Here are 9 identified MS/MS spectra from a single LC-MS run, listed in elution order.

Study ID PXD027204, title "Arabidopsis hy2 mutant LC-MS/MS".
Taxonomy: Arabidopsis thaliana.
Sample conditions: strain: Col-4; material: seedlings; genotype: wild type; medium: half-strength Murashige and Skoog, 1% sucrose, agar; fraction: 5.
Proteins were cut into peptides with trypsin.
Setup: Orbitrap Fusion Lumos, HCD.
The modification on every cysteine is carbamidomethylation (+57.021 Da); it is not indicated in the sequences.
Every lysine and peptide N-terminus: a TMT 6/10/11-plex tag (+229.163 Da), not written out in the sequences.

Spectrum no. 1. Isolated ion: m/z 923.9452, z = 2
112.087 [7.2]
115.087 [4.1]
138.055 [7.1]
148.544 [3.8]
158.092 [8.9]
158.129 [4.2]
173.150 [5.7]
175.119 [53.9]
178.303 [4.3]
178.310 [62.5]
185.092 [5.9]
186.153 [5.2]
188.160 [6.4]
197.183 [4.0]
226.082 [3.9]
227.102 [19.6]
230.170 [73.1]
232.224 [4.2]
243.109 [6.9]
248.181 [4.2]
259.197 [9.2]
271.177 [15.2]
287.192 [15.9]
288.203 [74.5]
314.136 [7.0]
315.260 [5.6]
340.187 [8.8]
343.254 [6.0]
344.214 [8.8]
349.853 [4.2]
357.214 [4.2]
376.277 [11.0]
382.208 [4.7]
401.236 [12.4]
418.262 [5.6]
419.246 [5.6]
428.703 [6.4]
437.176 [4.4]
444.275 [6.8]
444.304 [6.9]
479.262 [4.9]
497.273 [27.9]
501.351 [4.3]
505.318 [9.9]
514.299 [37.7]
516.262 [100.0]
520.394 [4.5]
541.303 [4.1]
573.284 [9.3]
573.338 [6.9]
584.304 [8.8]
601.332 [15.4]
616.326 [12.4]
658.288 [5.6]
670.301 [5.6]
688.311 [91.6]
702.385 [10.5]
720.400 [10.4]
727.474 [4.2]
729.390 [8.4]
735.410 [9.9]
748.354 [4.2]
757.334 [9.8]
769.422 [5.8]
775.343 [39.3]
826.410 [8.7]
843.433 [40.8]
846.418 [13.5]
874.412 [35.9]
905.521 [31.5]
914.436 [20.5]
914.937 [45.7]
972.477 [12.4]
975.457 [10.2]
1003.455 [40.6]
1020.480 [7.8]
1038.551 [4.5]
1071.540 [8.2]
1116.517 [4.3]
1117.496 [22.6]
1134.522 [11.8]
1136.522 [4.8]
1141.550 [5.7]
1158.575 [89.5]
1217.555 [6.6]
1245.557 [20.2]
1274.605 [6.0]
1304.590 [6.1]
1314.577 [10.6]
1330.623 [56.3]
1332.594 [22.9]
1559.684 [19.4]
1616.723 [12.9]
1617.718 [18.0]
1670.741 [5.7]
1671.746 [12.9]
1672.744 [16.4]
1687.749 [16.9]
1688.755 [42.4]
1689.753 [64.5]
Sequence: GGGDGDSVENQSPELR picked at isotope +1
Assignment confidence: firm
Fragment assignments: 516.262 = b4 | 688.311 = b6 | 1158.575 = y10 | 288.203 = y2 | 230.170 = whole tag | 1330.623 = y12 | 175.119 = y1 | 914.937 = p-NH3++ | 843.433 = y7 | 1003.455 = b9 | 775.343 = b7 | 514.299 = y4 | 874.412 = b8 | 497.273 = y4-NH3 | 1332.594 = b12 | 1117.496 = b10 | 914.436 = p-H2O++ | 1245.557 = b11 | 227.102 = PE internal | 1559.684 = y15 | 287.192 = b1 | 601.332 = y5 | 271.177 = y2-NH3 | 846.418 = a8 | 401.236 = b3 | 972.477 = y8 | 1314.577 = b12-H2O | 975.457 = a9 | 757.334 = b7-H2O | 573.284 = b5 | 259.197 = a1 | 158.092 = y1-NH3 | 344.214 = b2 | 584.304 = y5-NH3 | 340.187 = PEL internal | 826.410 = y7-NH3 | 729.390 = y6 | 1071.540 = y9 | 112.087 = immonium R-NH3 | 314.136 = SPE internal | 243.109 = NQ internal | 1217.555 = a11 | 1304.590 = a12 | 185.092 = SP internal | 1141.550 = y10-NH3 | 670.301 = b6-H2O

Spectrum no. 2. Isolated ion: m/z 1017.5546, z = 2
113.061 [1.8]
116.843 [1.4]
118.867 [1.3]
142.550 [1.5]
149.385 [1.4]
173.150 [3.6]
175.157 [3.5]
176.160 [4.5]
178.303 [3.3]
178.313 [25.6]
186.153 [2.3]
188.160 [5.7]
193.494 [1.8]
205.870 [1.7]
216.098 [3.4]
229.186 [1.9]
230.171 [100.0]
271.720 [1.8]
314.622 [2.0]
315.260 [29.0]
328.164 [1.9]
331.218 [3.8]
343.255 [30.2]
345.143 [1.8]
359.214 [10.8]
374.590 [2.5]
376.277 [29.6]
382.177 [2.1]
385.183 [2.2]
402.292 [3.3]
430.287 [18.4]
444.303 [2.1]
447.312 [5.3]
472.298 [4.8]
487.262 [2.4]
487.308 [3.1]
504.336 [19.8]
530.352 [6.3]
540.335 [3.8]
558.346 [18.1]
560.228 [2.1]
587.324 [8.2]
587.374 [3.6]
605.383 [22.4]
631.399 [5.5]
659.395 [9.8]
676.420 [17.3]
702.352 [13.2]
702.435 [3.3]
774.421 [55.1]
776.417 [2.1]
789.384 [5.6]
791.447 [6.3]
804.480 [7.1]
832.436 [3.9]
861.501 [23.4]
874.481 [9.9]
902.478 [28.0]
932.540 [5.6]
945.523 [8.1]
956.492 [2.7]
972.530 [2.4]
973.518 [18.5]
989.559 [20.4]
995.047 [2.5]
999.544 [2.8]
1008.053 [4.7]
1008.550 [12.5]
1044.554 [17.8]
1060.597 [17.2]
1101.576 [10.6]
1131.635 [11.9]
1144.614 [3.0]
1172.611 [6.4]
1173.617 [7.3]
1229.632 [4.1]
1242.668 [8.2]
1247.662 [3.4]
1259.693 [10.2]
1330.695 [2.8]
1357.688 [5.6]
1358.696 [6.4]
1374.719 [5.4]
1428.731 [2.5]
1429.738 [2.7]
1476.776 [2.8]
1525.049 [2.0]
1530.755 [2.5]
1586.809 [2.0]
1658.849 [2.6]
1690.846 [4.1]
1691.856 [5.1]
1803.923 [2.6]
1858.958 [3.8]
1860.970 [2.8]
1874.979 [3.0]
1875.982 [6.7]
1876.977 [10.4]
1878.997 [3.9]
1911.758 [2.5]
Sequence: ISQTDQAAGAGQATQK picked at isotope +1
Assignment confidence: firm
Fragment assignments: 230.171 = whole tag | 774.421 = b5 | 343.255 = b1 | 376.277 = y1 | 315.260 = a1 | 902.478 = b6 | 861.501 = y6 | 605.383 = y3 | 989.559 = y8 | 504.336 = y2 | 973.518 = b7 | 430.287 = b2 | 558.346 = b3 | 1044.554 = b8 | 676.420 = y4 | 1060.597 = y9 | 1008.550 = p-NH3++ | 1131.635 = y10 | 1101.576 = b9 | 1259.693 = y11 | 874.481 = a6 | 659.395 = b4 | 1242.668 = y11-NH3 | 945.523 = a7 | 1173.617 = b10 isotope | 804.480 = y5 | 1172.611 = b10 | 1358.696 = b12 isotope | 530.352 = a3 | 1357.688 = b12 | 932.540 = y7 | 631.399 = a4 | 1374.719 = y12 | 1691.856 = y15 isotope | 1008.053 = p-H2O++ | 1229.632 = b11 | 1690.846 = y15 | 540.335 = b3-H2O | 587.374 = y3-H2O | 216.098 = SQ internal | 402.292 = a2 | 487.308 = y2-NH3 | 1144.614 = a10 | 1429.738 = b13 isotope | 956.492 = b7-NH3 | 1428.731 = b13 | 972.530 = y8-NH3 | 1586.809 = y14-NH3 | 328.164 = QAAG internal | 345.143 = QTD internal

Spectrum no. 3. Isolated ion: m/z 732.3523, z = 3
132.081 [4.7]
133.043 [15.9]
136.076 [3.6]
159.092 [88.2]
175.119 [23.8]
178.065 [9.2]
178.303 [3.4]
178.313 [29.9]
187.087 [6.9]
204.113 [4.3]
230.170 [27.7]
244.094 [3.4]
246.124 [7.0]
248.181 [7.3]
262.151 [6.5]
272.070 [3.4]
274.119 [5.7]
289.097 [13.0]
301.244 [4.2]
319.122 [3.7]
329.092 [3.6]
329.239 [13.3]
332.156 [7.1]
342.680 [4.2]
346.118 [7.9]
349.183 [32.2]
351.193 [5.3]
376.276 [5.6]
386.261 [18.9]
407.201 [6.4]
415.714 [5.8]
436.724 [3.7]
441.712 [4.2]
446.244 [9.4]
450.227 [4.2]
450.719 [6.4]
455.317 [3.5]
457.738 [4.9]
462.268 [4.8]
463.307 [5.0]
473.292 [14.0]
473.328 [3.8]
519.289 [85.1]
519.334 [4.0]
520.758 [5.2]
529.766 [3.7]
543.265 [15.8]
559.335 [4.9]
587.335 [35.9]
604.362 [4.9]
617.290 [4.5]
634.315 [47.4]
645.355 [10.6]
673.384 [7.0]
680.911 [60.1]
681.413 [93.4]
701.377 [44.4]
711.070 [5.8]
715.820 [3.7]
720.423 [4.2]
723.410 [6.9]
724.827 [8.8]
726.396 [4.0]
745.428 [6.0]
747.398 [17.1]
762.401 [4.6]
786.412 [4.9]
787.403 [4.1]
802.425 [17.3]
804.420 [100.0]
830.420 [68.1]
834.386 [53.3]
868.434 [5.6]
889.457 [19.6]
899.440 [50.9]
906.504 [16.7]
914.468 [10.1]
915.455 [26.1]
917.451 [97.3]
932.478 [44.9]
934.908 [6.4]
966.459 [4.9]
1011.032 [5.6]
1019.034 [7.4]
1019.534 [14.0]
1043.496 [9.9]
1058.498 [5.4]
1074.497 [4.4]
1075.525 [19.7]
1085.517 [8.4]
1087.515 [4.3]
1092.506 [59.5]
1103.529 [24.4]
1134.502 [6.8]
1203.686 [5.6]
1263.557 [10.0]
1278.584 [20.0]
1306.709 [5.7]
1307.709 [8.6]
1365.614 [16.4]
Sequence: VGSNNESWCQGLDGLSSR
Assignment confidence: firm
Fragment assignments: 804.420 = y8 | 917.451 = b7 | 159.092 = immonium W | 519.289 = y5 | 830.420 = b6 | 1092.506 = y10 | 899.440 = b7-H2O | 634.315 = y6 | 932.478 = y9 | 701.377 = b5 | 587.335 = b4 | 349.183 = y3 | 230.170 = whole tag | 915.455 = y9-NH3 | 1103.529 = b8 | 175.119 = y1 | 1278.584 = y11 | 889.457 = a7 | 386.261 = b2 | 802.425 = a6 | 747.398 = y7 | 1365.614 = y12 | 133.043 = immonium C(cam) | 473.292 = b3 | 329.239 = b1 | 289.097 = CQ internal | 914.468 = y9-H2O | 1263.557 = b9 | 1085.517 = b8-H2O | 346.118 = CQG internal | 332.156 = y3-NH3 | 673.384 = a5 | 246.124 = SW-CO internal | 262.151 = y2 | 274.119 = SW internal | 457.738 = y9-H2O++ | 786.412 = y8-H2O | 462.268 = y4 | 617.290 = y6-NH3 | 1074.497 = y10-H2O | 301.244 = a1 | 244.094 = NE internal

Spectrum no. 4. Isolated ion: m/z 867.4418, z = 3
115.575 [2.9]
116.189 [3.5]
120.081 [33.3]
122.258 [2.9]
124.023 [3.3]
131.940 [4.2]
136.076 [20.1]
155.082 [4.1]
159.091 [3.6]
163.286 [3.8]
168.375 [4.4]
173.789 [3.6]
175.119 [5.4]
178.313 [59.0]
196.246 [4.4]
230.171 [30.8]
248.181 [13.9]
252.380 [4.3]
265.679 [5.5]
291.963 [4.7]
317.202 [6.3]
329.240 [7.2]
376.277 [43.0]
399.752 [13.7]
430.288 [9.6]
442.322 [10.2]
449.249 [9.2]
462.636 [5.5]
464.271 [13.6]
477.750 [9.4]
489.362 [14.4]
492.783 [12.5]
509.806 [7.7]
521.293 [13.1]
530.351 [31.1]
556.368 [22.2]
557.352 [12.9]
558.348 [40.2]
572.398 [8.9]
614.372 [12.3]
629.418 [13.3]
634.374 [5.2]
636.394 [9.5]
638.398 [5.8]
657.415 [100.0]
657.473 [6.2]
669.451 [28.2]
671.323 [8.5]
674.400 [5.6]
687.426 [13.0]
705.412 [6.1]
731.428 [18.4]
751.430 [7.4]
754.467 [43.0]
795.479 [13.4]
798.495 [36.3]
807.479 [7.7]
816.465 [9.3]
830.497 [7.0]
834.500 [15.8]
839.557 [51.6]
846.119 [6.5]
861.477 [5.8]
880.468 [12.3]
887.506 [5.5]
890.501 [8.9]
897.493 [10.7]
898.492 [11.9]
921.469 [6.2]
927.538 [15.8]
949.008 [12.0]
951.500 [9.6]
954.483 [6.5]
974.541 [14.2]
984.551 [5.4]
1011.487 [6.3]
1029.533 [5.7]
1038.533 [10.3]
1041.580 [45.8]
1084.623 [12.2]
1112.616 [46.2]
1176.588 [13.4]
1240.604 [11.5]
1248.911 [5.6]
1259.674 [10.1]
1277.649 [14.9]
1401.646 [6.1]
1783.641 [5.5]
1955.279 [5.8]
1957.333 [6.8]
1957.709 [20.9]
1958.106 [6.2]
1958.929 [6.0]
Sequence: VLNLEEGGAFTN[+0.9840]SSAEDM[+15.9949]LK
Assignment confidence: good
Fragment assignments: 1112.616 = b9 | 1041.580 = b8 | 376.277 = y1 | 798.495 = b5 | 120.081 = immonium F | 230.171 = whole tag | 669.451 = b4 | 556.368 = b3 | 927.538 = b6 | 1277.649 = y10-CH4SO | 489.362 = y2 | 974.541 = y7-CH4SO | 687.426 = y4-CH4SO | 880.468 = y5 | 1084.623 = a9 | 1240.604 = y9 | 1038.533 = y7 | 442.322 = b2 | 1259.674 = b10 | 951.500 = y6 | 636.394 = y3 | 816.465 = y5-CH4SO | 572.398 = y3-CH4SO | 671.323 = y10++ | 751.430 = y4 | 329.240 = b1 | 887.506 = y6-CH4SO | 984.551 = b7

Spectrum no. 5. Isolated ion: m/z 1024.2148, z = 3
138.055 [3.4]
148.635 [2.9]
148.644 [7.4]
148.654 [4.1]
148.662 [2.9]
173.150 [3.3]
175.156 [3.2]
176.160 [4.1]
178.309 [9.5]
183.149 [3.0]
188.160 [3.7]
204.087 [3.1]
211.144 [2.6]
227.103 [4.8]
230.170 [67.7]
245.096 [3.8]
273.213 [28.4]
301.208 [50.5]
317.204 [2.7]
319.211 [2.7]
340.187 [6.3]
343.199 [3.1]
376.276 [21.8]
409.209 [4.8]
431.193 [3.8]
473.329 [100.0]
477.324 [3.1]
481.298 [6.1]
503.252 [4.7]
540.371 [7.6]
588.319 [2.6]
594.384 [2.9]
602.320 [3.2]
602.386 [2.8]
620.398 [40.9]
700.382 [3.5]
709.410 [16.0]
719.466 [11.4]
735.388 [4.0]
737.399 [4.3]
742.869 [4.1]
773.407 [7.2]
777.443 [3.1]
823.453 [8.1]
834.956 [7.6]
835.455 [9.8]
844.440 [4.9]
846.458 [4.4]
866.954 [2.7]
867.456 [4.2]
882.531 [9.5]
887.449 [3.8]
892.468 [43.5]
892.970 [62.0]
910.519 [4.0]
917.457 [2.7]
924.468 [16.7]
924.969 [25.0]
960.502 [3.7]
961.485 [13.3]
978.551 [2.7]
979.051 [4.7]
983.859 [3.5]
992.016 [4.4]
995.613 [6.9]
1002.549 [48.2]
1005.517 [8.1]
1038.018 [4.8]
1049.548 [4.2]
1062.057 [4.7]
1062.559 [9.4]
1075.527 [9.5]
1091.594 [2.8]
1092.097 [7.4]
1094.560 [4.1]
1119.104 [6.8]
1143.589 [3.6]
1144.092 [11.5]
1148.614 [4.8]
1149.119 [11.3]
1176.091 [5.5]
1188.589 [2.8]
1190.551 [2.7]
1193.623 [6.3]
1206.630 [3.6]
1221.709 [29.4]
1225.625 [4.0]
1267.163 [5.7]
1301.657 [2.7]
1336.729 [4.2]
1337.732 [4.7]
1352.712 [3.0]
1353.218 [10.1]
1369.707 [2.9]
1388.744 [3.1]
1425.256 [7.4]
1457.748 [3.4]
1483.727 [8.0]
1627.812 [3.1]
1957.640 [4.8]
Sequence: APM[+15.9949]IDNPEFKDDPELYVFPK picked at isotope +2
Assignment confidence: good
Fragment assignments: 473.329 = y2 | 230.170 = whole tag | 301.208 = b1 | 620.398 = y3 | 1221.709 = y8 | 273.213 = a1 | 924.969 = b12++ isotope | 376.276 = y1 | 924.468 = b12++ | 709.410 = b5-CH4SO | 961.485 = PEFKDD internal | 719.466 = y4 | 1149.119 = y15++ isotope | 882.531 = y5 | 823.453 = b6-CH4SO | 1092.097 = y14++ isotope | 773.407 = b5 | 995.613 = y6 | 340.187 = PEL internal | 481.298 = b3-CH4SO | 1148.614 = y15++ | 979.051 = y12++ isotope | 1337.732 = y9 isotope | 503.252 = PELY internal | 846.458 = PEFKD internal | 867.456 = b11++ isotope | 1336.729 = y9 | 1049.548 = b8-CH4SO | 735.388 = FKDD internal | 887.449 = b6 | 602.320 = PELYV internal | 594.384 = b4-CH4SO | 602.386 = y3-H2O | 1091.594 = y14++ | 978.551 = y12++ | 866.954 = b11++ | 588.319 = KDD internal

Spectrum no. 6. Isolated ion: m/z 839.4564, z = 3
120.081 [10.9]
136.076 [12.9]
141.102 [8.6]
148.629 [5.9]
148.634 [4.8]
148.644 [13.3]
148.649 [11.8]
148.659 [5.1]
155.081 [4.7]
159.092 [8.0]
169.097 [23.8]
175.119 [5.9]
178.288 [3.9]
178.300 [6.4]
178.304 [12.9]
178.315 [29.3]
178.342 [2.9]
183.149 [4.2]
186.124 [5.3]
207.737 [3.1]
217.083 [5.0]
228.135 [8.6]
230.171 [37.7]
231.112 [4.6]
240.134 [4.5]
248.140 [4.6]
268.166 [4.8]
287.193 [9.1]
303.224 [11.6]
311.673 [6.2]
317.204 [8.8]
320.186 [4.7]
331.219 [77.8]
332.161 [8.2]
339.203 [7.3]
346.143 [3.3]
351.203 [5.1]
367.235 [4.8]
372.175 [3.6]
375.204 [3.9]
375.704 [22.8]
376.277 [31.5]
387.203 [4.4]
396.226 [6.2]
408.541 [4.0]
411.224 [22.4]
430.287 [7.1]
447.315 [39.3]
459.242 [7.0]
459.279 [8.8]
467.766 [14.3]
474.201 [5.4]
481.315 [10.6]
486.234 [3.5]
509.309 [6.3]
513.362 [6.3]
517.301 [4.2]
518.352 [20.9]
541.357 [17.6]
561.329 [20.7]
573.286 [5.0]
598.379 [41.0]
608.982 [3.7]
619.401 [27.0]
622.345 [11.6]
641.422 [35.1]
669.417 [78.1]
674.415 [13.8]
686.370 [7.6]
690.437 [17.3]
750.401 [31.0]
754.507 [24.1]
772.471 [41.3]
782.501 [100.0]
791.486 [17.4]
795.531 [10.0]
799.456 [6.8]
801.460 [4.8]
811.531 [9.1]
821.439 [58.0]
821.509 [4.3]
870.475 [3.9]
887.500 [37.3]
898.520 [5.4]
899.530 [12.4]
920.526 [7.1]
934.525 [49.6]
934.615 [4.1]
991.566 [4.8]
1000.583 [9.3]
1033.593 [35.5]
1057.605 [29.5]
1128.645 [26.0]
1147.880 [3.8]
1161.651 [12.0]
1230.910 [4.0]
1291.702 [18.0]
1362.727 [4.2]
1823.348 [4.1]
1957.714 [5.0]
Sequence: TAGYQALVQFTDAETATAAK picked at isotope +1
Assignment confidence: firm
Fragment assignments: 331.219 = b1 | 821.439 = b6 | 934.525 = b7 | 447.315 = y2 | 230.171 = whole tag | 1033.593 = b8 | 376.277 = y1 | 750.401 = b5 | 619.401 = y4 | 518.352 = y3 | 1291.702 = b10-NH3 | 791.486 = y6 | 690.437 = y5 | 136.076 = immonium Y | 1161.651 = b9 | 622.345 = b4 | 303.224 = a1 | 120.081 = immonium F | 459.279 = b3 | 686.370 = y17+++ | 920.526 = y7 | 430.287 = y2-NH3 | 991.566 = y8 | 375.204 = VQF internal

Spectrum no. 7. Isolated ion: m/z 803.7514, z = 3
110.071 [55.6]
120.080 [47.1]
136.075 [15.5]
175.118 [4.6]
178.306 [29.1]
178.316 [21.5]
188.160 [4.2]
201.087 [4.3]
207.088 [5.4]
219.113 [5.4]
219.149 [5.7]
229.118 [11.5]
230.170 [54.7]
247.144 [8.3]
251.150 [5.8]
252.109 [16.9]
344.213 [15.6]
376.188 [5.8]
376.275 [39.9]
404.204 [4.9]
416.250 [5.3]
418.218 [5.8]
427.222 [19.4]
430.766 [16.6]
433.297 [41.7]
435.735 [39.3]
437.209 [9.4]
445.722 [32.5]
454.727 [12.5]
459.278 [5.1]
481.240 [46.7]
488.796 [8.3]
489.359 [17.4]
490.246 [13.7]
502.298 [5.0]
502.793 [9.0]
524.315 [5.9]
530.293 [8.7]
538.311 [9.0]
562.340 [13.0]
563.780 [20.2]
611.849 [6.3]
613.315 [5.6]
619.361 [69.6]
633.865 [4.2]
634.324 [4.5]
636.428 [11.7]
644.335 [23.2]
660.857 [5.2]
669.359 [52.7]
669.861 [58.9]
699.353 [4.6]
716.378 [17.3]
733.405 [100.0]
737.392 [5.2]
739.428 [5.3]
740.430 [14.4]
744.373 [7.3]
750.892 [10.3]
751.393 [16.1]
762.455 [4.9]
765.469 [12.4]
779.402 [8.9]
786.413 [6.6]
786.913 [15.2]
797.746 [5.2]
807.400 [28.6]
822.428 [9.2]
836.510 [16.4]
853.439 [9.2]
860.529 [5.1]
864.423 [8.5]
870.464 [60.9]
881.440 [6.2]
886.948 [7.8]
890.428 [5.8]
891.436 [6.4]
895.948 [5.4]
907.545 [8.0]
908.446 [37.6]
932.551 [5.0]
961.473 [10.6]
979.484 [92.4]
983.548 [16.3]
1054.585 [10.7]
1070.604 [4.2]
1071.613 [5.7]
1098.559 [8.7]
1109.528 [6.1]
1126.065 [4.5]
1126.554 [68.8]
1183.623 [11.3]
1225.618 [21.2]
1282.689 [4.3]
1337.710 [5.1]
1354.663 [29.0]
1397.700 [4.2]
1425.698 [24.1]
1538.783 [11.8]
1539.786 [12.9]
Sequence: NWNYTAFVEAIHNGEGK picked at isotope +1
Assignment confidence: firm
Fragment assignments: 733.405 = y5 | 979.484 = b6 | 619.361 = y4 | 1126.554 = b7 | 870.464 = y6 | 110.071 = immonium H | 230.170 = whole tag | 120.080 = immonium F | 433.297 = y2 | 376.275 = y1 | 435.735 = y6++ | 908.446 = b5 | 1354.663 = b9 | 807.400 = b4 | 1425.698 = b10 | 644.335 = b3 | 1225.618 = b8 | 427.222 = y6-NH3++ | 716.378 = y5-NH3 | 252.109 = HN internal | 983.548 = y7 | 344.213 = b1 | 136.075 = immonium Y | 562.340 = y3 | 1539.786 = b11 isotope | 1538.783 = b11 | 229.118 = VE internal | 1183.623 = y9 | 1054.585 = y8 | 961.473 = b6-H2O | 853.439 = y6-NH3 | 779.402 = a4 | 530.293 = b2 | 1098.559 = a7 | 247.144 = FV internal | 891.436 = b5-H2O isotope | 1109.528 = b7-NH3 | 890.428 = b5-H2O | 251.150 = IH internal | 376.188 = FVE internal | 219.149 = FV-CO internal | 219.113 = AF internal | 797.746 = p-NH3+++ | 502.298 = a2 | 201.087 = EA internal | 1282.689 = y10 | 1397.700 = a10

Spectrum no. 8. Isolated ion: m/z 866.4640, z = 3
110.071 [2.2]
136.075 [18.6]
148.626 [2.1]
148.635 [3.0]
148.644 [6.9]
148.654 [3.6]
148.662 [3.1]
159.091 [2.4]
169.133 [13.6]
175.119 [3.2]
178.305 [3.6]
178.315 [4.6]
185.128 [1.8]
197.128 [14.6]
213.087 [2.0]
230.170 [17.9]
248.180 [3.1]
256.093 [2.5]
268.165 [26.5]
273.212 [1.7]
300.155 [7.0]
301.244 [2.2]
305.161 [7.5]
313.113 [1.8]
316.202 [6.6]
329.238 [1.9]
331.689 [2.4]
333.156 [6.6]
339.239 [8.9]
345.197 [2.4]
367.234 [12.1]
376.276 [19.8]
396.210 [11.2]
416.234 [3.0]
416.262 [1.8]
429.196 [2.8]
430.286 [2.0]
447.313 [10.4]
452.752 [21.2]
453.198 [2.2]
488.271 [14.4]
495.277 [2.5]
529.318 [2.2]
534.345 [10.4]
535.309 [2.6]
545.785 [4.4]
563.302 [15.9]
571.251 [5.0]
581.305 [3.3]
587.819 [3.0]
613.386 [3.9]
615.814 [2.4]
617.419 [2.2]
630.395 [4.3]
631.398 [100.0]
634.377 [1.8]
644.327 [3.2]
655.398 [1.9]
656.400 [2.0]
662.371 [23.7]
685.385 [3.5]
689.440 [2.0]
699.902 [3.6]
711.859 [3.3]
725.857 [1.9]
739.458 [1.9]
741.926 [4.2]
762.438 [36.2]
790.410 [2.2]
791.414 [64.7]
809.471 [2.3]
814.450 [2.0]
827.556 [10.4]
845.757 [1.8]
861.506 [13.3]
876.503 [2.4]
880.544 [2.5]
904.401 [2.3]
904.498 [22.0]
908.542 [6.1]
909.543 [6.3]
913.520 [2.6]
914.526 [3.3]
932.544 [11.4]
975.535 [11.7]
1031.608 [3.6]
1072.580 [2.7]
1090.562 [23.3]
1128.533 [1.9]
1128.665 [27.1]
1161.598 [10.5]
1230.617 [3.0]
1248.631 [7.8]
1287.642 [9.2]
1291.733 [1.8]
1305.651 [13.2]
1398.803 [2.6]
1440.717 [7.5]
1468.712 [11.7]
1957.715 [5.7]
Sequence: DAFVELADASGYPVAVMPSAK picked at isotope +1
Assignment confidence: firm
Fragment assignments: 631.398 = y4 | 791.414 = b5 | 762.438 = y5 | 1128.665 = y9 | 268.165 = PVA internal | 662.371 = b4 | 1090.562 = b8 | 904.498 = b6 | 376.276 = y1 | 136.075 = immonium Y | 230.170 = whole tag | 563.302 = b3 | 197.128 = PV internal | 169.133 = PV-CO internal | 861.506 = y6 | 1305.651 = b11 | 367.234 = PVAV internal | 1468.712 = b12 | 975.535 = b7 | 932.544 = y7 | 1161.598 = b9 | 534.345 = y3 | 447.313 = y2 | 1287.642 = b11-H2O | 1248.631 = b10 | 1440.717 = a12 | 300.155 = LAD internal | 316.202 = y4++ | 613.386 = y4-H2O | 1031.608 = y8 | 914.526 = y7-H2O | 1230.617 = b10-H2O | 416.234 = b2 | 429.196 = ELAD internal | 535.309 = a3 | 345.197 = b1 | 876.503 = a6 | 430.286 = y2-NH3 | 1291.733 = y10 | 634.377 = a4 | 185.128 = LA internal

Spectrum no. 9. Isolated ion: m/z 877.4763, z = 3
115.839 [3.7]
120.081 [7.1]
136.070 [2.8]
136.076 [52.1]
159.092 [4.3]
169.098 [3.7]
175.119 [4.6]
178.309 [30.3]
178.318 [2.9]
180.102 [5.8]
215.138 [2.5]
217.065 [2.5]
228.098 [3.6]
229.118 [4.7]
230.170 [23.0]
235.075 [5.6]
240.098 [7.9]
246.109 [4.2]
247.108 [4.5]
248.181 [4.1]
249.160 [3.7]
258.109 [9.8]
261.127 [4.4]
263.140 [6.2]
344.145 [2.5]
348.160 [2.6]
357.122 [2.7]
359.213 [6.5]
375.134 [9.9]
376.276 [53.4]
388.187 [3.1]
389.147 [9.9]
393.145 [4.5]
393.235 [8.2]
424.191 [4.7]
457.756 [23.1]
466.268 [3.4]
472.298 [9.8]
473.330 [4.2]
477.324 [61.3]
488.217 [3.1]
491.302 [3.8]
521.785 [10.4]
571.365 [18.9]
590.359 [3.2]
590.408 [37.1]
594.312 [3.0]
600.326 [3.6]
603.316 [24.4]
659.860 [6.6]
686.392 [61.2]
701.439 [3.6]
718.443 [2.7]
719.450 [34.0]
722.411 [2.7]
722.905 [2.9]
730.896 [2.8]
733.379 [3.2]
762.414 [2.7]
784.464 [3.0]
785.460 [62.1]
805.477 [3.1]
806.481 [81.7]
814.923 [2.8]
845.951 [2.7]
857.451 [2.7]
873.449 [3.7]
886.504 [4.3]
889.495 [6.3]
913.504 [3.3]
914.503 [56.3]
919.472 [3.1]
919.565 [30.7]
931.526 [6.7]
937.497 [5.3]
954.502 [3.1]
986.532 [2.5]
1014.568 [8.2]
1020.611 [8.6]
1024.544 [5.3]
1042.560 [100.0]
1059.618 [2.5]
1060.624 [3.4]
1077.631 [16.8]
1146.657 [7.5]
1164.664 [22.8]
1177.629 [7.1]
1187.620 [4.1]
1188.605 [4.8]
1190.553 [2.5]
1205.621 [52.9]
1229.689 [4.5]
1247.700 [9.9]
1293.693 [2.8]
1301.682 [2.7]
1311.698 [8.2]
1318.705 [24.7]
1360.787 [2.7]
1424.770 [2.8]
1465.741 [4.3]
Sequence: ELVDVEQYLM[+15.9949]SGTLSEITK picked at isotope +1
Assignment confidence: firm
Fragment assignments: 1042.560 = b7 | 806.481 = y5 | 785.460 = b5 | 477.324 = y2 | 686.392 = b4 | 914.503 = b6 | 376.276 = y1 | 1205.621 = b8 | 136.076 = immonium Y | 590.408 = y3 | 719.450 = y4 | 919.565 = y6 | 1318.705 = b9 | 230.170 = whole tag | 1164.664 = y9 | 571.365 = b3 | 1077.631 = y8 | 1247.700 = y10-CH4SO | 258.109 = EQ internal | 472.298 = b2 | 1020.611 = y7 | 1014.568 = a7 | 1311.698 = y10 | 240.098 = EQ-H2O internal | 1146.657 = y9-H2O | 1177.629 = a8 | 359.213 = b1 | 235.075 = M[+15.9949]S internal | 1024.544 = b7-H2O | 1188.605 = b8-NH3 | 229.118 = VE internal | 424.191 = YLM[+15.9949] internal | 393.145 = M[+15.9949]SGT internal | 261.127 = LM[+15.9949] internal | 1465.741 = b10 | 886.504 = a6 | 246.109 = SGT internal | 1187.620 = b8-H2O | 701.439 = y4-H2O | 228.098 = SGT-H2O internal | 1060.624 = y8-H2O isotope | 1424.770 = y11 | 1293.693 = y10-H2O | 1360.787 = y11-CH4SO | 1301.682 = b9-NH3 | 348.160 = LM[+15.9949]S internal | 344.145 = DVE internal | 1059.618 = y8-H2O | 217.065 = M[+15.9949]S-H2O internal | 215.138 = TL internal